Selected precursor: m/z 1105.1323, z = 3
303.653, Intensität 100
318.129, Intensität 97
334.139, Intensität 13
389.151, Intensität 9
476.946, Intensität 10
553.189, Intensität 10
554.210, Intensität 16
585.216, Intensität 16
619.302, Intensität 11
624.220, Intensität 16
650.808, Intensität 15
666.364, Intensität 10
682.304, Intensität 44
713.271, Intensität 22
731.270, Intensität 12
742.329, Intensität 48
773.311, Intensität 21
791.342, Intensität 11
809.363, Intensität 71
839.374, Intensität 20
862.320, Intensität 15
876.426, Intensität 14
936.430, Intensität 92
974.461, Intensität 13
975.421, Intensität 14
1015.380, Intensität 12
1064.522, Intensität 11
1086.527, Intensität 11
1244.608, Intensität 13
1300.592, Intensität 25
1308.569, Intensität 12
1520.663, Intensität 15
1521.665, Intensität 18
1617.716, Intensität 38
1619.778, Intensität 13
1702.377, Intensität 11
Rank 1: EQDDTAAMLADFIDC[Carbamidomethyl]PPDDEKPPPPTEPDS (confidence 90%)
Chemical formula: C140H209N33O56S2 | Explained intensity: 62% | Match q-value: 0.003 | From protein: Proline-, glutamic acid- and leucine-rich protein 1 (PELP1, Q8IZL8) | Precursor neutral mass: 3312.375 Da | Stretches of unproven order: E1-A7, L9-C15, P17-D18, D19-E20, P24-E27, P28-S30
Identified fragments: 318.129: y3; 742.329: y7; 839.374: y8; 936.430: y9; 1064.522: y10; 1308.569: y12; 1520.663: y14; 1617.716: y15; 809.363: y15^2; 731.270: b7; 862.320: b8; 713.271: b7-H2O; 334.139: int(ADF); 554.210: int(PPDDE); 619.302: int(PPPPTE); 682.304: int(PPDDEK); 1521.665: y14 13C

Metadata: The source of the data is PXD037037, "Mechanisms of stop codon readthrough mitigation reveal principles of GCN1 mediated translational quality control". Species listed for the study: Caenorhabditis elegans and Homo sapiens. The digest was prepared with trypsin. Spectra were acquired by HCD fragmentation; the instrument was Q Exactive HF.